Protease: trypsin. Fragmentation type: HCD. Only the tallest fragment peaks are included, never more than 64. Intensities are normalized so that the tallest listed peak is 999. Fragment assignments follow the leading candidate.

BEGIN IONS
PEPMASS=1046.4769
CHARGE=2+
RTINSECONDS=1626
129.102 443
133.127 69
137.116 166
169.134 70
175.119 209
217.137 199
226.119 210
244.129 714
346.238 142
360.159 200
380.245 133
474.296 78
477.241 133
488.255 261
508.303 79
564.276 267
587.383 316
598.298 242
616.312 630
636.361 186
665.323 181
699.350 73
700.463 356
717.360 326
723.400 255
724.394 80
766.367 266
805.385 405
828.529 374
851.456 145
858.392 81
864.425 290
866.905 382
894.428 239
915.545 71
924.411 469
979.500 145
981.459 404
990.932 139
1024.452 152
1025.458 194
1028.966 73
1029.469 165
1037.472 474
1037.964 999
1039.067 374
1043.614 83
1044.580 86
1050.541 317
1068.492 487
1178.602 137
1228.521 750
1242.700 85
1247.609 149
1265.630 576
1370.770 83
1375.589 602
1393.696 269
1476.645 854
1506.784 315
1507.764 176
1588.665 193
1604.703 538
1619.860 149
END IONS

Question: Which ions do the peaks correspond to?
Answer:
175.12  y1+ +R
477.24  y4+ +NTS
564.28  y5+ +S
665.32  y6+ +T
766.37  y7+ +T
894.43  y8+ +Q
981.46  y9+ +S
1068.49  y10+ +S
1228.52  y11+ +C[+57.0215]
1375.59  y12+ +F
1476.65  y13+ +T
1604.70  y14+ +Q
866.91  y15++ +K
924.41  y16++ +D
360.16  b3+ +LMD
488.26  b4+ +K
616.31  b5+ +Q
717.36  b6+ +T
864.43  b7+ +F
1024.45  b8+ +C[+57.0215]
858.39  y15-NH3++
598.30  b5-H2O+
699.35  b6-H2O+
217.14  a2+
1037.47  parent-H2O++
1037.96  parent-NH3++
244.13  internal DK
1025.46  b8+ M+1

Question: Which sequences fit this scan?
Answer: LMDKQTFC[+57.0215]SSQTTSNTSR
Confidence in the match: 99%
Also possible: -

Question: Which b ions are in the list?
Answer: b3, b4, b5, b6, b7 and b8.

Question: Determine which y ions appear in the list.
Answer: y1, y4, y5, y6, y7, y8, y9, y10, y11, y12, y13, y14, y15 and y16.

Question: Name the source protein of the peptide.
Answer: DNA-directed RNA polymerase III subunit RPC5 (POLR3E, Q9NVU0), residues 96 to 113.

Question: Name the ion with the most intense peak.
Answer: The peak at m/z 1037.964 is the ion parent-NH3++, which here means the whole peptide after loss of ammonia.